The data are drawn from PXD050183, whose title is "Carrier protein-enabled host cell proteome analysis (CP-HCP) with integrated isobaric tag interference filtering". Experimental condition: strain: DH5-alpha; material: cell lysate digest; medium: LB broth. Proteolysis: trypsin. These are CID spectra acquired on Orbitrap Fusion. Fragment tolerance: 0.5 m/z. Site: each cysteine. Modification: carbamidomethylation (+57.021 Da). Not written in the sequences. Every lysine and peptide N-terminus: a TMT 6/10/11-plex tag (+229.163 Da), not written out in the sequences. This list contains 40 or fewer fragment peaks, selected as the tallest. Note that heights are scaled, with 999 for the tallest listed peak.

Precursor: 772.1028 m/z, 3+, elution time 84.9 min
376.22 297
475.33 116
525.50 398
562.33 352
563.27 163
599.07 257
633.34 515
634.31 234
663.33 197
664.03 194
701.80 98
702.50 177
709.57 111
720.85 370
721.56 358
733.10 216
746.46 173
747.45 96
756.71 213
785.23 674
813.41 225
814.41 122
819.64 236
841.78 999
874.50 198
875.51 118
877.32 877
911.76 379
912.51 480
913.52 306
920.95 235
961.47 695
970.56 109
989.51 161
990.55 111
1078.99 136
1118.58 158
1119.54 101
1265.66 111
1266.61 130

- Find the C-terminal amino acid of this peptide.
  Lysine (K)

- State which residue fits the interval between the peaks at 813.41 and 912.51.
  The observed gap, 99.10, agrees with the residue mass of valine (V), 99.07.

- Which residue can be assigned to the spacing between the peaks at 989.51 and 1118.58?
  For a gap of 129.07, the match is glutamate (E), with residue mass 129.04.

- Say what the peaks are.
  y1 +K: 376.22
y2 +V: 475.33
y3 +S: 562.33
y4 +A: 633.34
y5 +L: 746.46
y6 +Q: 874.50
y7 +D: 989.51
y8 +E: 1118.58
y9 +F: 1265.66
y10++ +H: 701.80
b7: 813.41
b8 +V: 912.51
b9++ +H: 525.50
b10++ +F: 599.07
b11++ +E: 663.33
b12++ +D: 720.85
b13++ +Q: 785.23
b14++ +L: 841.78
b15++ +A: 877.32
b16++ +S: 920.95
b17-H2O++ or b17-NH3++: 961.47
y3 M+1: 563.27
y4 M+1: 634.31
y5 M+1: 747.45
b7 M+1: 814.41
y6 M+1: 875.51
b8 M+1: 913.52
y7 M+1: 990.55
y8 M+1: 1119.54

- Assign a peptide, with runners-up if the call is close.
  1. IEAGAAAVHFEDQLASVK (confidence 0.99)

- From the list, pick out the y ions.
  y1, y2, y3, y4, y5, y6, y7, y8, y9 and y10.

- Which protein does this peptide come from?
  Isocitrate lyase (aceA, P0A9G6), residues 176 to 193.

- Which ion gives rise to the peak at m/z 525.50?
  Identity of m/z 525.50: b9++ - the first 9 residues (IEAGAAAVH), charge 2+.

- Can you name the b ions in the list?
  b7, b8, b9, b10, b11, b12, b13, b14, b15 and b16.